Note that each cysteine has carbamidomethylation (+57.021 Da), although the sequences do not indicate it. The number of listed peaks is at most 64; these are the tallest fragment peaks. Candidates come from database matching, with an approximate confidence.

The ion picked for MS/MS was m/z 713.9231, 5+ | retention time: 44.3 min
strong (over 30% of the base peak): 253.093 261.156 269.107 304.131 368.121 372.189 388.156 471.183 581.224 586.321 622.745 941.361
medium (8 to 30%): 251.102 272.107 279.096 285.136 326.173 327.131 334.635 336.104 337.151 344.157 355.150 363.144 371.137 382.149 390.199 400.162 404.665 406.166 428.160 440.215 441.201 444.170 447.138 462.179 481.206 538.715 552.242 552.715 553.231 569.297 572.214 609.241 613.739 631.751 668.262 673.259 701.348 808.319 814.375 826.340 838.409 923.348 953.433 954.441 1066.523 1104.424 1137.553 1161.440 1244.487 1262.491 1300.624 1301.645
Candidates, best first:
* HMHFDGTDYGTLLSQQMGM(+15.99)VYALDHDPVENK 0.50
* HMHFDGTDYGTLLSQQM(+15.99)GMVYALDHDPVENK 0.45
Taxon: Homo sapiens
Observed mass: 3564.579 Da
Peak labels (top candidate): 261.156 y2; 390.199 y3; 586.321 y5; 701.348 y6; 838.409 y7; 953.433 y8; 1066.523 y9; 1137.553 y10; 1300.624 y11; 269.107 b2; 406.166 b3; 553.231 b4; 668.262 b5; 334.635 b5^2+; 363.144 b6^2+; 941.361 b8; 471.183 b8^2+; 1104.424 b9; 552.715 b9^2+; 1161.440 b10; 581.224 b10^2+; 1262.491 b11; 631.751 b11^2+; 372.189 y3-H2O; 569.297 y5-NH3; 388.156 b3-H2O; 808.319 b7-H2O; 404.665 b7-H2O^2+; 923.348 b8-H2O; 462.179 b8-H2O^2+; 572.214 b10-H2O^2+; 1244.487 b11-H2O; 622.745 b11-H2O^2+; 251.102 int DY-CO; 253.093 int DH; 279.096 int DY; 285.136 int HF; 304.131 int GM(+15.99)V; 326.173 int PVE; 336.104 int MGM(+15.99); 344.157 int SQQ; 368.121 int DHD; 400.162 int HFD; 440.215 int PVEN; 441.201 int DPVE; 481.206 int LDHD; 954.441 y8 13C

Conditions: The sample comes from Homo sapiens. The sample: material: urinary exosomes. The proteins underwent trypsin digestion. The peptide ions were fragmented by HCD.